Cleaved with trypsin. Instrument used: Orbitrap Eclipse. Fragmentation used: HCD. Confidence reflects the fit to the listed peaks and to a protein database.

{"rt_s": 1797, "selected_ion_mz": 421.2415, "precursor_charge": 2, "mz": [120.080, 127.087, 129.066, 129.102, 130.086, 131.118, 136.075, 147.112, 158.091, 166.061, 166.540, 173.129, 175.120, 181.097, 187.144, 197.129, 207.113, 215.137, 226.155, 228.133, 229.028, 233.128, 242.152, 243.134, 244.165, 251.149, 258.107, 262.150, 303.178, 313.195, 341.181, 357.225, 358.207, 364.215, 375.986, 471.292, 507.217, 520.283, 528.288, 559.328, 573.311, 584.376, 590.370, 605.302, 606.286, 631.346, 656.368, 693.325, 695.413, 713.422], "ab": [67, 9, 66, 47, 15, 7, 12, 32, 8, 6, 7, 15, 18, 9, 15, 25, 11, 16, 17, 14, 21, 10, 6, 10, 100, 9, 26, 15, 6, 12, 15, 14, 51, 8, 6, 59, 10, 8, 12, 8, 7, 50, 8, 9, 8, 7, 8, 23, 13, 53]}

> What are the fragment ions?
y1 +K 147.112
y2 +P 244.165
y3 +N 358.207
y4 +I 471.292
y5 +I 584.376
y6 +E 713.422
b2 +GA 129.066
b3 +E 258.107
y1-H2O 129.102
y1-NH3 130.086
y2-H2O 226.155
y3-NH3 341.181
y6-H2O 695.413
int. EI-CO 215.137
int. IN 228.133
int. EI 243.134

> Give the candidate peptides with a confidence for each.
GAEIINPK [99%]

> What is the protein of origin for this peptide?
Zinc finger protein 638 (ZNF638, Q14966), residues 1213 to 1220.

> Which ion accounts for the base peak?
The identity of the m/z 244.165 peak is y2: the last 2 residues (PK), charge 1+.

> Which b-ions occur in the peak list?
b2 and b3.

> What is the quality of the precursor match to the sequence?
Error -2.5 ppm vs. calculated m/z 421.2425.